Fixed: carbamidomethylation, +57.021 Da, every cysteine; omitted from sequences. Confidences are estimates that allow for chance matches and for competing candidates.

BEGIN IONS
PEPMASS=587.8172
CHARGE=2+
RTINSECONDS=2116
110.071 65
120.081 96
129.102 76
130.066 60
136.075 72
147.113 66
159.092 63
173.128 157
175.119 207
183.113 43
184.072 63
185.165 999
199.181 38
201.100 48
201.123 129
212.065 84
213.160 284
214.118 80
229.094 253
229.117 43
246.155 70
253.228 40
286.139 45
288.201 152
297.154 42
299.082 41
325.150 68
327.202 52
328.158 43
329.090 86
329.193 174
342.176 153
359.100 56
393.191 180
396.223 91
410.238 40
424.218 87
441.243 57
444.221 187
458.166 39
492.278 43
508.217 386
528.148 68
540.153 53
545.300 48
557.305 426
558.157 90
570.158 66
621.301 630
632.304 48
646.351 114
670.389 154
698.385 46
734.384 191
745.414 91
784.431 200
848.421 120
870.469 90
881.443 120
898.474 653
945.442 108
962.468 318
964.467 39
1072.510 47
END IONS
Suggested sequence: LVNNLLDM[Oxidation]AR (secure)
Error: +1.9 ppm
Share of listed intensity explained: 71%
Bonds covered: 8 of 9
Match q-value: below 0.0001
Observed mass: 1173.620 Da
Stretches of unproven order: L1-V2
Fragment annotation: a2 at 185.165, y8-CH4SO at 898.474, y5 at 621.301, y5-CH4SO at 557.305, y4 at 508.217, y8 at 962.468, b2 at 213.160, int(NN) at 229.094, y1 at 175.119, y7-CH4SO at 784.431, y6 at 734.384, y4-CH4SO at 444.221, y3 at 393.191, y3-CH4SO at 329.193, y6-CH4SO at 670.389, int(NNL) at 342.176, int(LD-CO) at 201.123, y7 at 848.421, y8-NH3 at 945.442, b4-NH3 at 424.218, int(VN) at 214.118, y2 at 246.155, b4 at 441.243, b3 at 327.202, int(NN-CO) at 201.100, int(LD) at 229.117, int(VNN) at 328.158

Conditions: Enzyme: trypsin. For these measurements the instrument was Q Exactive and fragmentation was done by HCD.